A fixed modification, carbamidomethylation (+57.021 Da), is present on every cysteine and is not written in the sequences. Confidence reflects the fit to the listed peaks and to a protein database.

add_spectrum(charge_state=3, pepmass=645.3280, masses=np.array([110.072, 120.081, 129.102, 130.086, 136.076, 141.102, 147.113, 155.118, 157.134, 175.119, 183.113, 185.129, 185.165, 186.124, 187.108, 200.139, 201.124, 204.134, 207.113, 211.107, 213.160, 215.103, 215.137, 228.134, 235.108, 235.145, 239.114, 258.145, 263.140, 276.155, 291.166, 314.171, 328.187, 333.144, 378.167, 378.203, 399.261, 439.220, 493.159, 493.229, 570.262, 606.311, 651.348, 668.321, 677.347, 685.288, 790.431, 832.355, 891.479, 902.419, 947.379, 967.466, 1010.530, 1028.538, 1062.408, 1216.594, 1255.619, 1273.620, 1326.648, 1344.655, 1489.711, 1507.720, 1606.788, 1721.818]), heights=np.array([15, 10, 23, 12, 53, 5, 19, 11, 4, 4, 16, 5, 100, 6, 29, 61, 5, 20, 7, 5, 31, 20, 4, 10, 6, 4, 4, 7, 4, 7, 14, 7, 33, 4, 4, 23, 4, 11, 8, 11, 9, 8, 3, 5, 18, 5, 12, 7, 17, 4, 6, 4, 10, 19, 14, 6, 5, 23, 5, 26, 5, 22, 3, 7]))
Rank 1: IVDVYAGGMHTIALDSSGK, 0.99
Theoretical neutral mass: 1932.9615 Da; Intensity explained: 72%; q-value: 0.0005; Precursor neutral mass: 1932.962 Da
Assigned peaks: {"y1+": 147.113, "y2+": 204.134, "y3+": 291.166, "y5+": 493.229, "y6+": 606.311, "y7+": 677.347, "y8+": 790.431, "y9+": 891.479, "y10+": 1028.538, "y12+": 1216.594, "y13+": 1273.620, "y14+": 1344.655, "y15+": 1507.720, "y16+": 1606.788, "y17+": 1721.818, "b2+": 213.160, "b3+": 328.187, "y1-H2O+": 129.102, "y1-NH3+": 130.086, "y2-H2O+": 186.124, "y2-NH3+": 187.108, "y10-H2O+": 1010.530, "y13-H2O+": 1255.619, "y14-H2O+": 1326.648, "y15-H2O+": 1489.711, "a2+": 185.165, "int(IA-CO)": 157.134, "int(IA)": 185.129, "int(YA-CO)": 207.113, "int(VD)": 215.103, "int(YA)": 235.108, "int(VY-CO)": 235.145, "int(HT)": 239.114, "int(VY)": 263.140, "int(VDV)": 314.171, "int(DVY)": 378.167, "int(TIAL)": 399.261, "H immonium": 110.072, "Y immonium": 136.076}

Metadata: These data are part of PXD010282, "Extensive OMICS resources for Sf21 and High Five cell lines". Species listed for the study: Spodoptera frugiperda and Trichoplusia ni. The sample: strain: Sf21; material: cells; extract: tryptic peptides, high pH reversed-phase prefractionated; method: MaxQuant Andromeda peak list, HCD FTMS. enzyme=trypsin. These are deconvoluted peaks, so an ion of higher charge, the precursor included, can appear at its 1+ m/z.